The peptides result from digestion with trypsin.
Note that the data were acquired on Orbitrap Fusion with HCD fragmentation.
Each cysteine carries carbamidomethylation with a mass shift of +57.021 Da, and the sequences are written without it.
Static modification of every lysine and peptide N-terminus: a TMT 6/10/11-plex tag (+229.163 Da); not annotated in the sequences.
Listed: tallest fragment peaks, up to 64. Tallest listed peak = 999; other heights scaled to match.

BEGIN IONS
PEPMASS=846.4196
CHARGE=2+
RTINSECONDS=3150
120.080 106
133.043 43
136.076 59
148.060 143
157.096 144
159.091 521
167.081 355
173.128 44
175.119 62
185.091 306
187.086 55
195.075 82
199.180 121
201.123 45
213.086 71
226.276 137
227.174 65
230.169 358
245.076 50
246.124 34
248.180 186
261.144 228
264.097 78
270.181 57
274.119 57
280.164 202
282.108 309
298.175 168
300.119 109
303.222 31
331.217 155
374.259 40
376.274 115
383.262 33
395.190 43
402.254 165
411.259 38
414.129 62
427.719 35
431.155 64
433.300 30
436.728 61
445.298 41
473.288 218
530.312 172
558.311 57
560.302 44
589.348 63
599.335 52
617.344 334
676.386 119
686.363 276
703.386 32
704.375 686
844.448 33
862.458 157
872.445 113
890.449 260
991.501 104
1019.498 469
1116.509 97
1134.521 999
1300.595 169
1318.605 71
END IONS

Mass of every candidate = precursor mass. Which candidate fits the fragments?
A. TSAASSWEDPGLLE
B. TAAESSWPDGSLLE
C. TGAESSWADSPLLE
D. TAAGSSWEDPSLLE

Answer: D
b and y ions matched in the spectrum: 4 for A, 6 for B, 7 for C and 13 for D.

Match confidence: firm
Marked peaks:
* 148.060 = y1
* 261.144 = y2
* 558.311 = y5
* 331.217 = b1
* 402.254 = b2
* 473.288 = b3
* 530.312 = b4
* 617.344 = b5
* 704.375 = b6
* 890.449 = b7
* 1019.498 = b8
* 1134.521 = b9
* 1318.605 = b11
* 599.335 = b5-18
* 686.363 = b6-18
* 872.445 = b7-18
* 1116.509 = b9-18
* 1300.595 = b11-18
* 303.222 = a1
* 374.259 = a2
* 445.298 = a3
* 589.348 = a5
* 862.458 = a7
* 991.501 = a8
* 157.096 = PS-28 internal
* 167.081 = PS-18 internal
* 173.128 = SL-28 internal
* 185.091 = PS internal
* 199.180 = LL-28 internal
* 201.123 = SL internal
* 213.086 = DP internal
* 227.174 = LL internal
* 245.076 = ED internal
* 246.124 = SW-28 internal
* 274.119 = SW internal
* 280.164 = PSL-18 internal
* 282.108 = DPS-18 internal
* 298.175 = PSL internal
* 300.119 = DPS internal
* 411.259 = PSLL internal
* 431.155 = WED internal
* 159.091 = Imm-W
* 230.169 = tag ion